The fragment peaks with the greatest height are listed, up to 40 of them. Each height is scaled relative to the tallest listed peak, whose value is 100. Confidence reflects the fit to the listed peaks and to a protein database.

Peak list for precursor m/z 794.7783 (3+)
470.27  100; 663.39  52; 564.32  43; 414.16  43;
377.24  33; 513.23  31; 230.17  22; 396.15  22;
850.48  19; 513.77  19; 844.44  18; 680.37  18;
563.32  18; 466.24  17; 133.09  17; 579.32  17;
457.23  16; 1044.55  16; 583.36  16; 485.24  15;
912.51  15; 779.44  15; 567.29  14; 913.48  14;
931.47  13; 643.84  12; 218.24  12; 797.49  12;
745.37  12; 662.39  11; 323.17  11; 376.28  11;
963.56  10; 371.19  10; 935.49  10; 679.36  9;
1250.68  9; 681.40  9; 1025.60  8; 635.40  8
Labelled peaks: 470.27 is y4; 583.36 is y5; 797.49 is y7; 912.51 is y8; 1025.60 is y9; 745.37 is b6; 844.44 is b7; 931.47 is b8; 1044.55 is b9; 230.17 is whole tag
Best candidate: (tmt)-EGNASGVSLLEALDTILPPTR
Conf.: high
Mods: a TMT 6/10/11-plex tag on the N-terminus
Molecular formula: C101[13C]4H177N26[15N]O35
Calculated mass: 2381.3005 Da
Mass error: +5.3 ppm
Intensity explained: 30%
Cleavages seen: 9 of 20
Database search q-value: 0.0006
Observed mass: 2381.313 Da

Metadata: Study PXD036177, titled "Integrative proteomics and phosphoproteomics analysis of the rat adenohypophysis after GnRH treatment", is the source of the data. The biological material was derived from Rattus norvegicus. Sample conditions: material: adenohypophysis; multiplexed conditions: negative control and GnRH (gonadorelin) treated. Digested with trypsin. Spectra were recorded on Q Exactive HF using HCD fragmentation.